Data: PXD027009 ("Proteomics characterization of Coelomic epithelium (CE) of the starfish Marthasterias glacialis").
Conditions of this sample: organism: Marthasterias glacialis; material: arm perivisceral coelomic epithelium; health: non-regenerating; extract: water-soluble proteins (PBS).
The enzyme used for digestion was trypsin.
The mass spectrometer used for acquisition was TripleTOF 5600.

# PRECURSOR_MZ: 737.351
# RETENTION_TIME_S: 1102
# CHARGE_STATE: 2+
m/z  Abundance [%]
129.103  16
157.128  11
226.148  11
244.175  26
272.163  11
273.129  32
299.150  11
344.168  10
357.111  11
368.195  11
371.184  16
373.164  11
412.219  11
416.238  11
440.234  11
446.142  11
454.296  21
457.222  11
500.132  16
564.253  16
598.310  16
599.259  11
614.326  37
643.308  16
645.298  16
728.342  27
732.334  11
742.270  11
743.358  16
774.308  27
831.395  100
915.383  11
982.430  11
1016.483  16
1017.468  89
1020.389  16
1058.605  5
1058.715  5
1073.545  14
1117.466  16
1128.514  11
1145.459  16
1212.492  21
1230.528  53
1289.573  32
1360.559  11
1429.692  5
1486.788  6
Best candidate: LASGQWGC(+57.02)C(+57.02)PLPK (0.98)
Modifications: carbamidomethylation on C8 and carbamidomethylation on C9 | Calculated mass: 1472.6904 Da | Intensity explained: 51% | Bond coverage: 8 of 12 | Neutral mass: 1472.687 Da | Order not fixed by the main ion series: L1-A2, G4-Q5, G7-C8, P12-K13
Fragment assignments: [(454.296, "y4"), (614.326, "y5"), (831.395, "y7"), (1017.468, "y8"), (1289.573, "y11"), (645.298, "y11 2+"), (272.163, "b3"), (643.308, "b6"), (1020.389, "b9"), (1117.466, "b10"), (1230.528, "b11"), (129.103, "y1-H2O"), (1128.514, "y9-NH3"), (728.342, "precursor-H2O 2+")]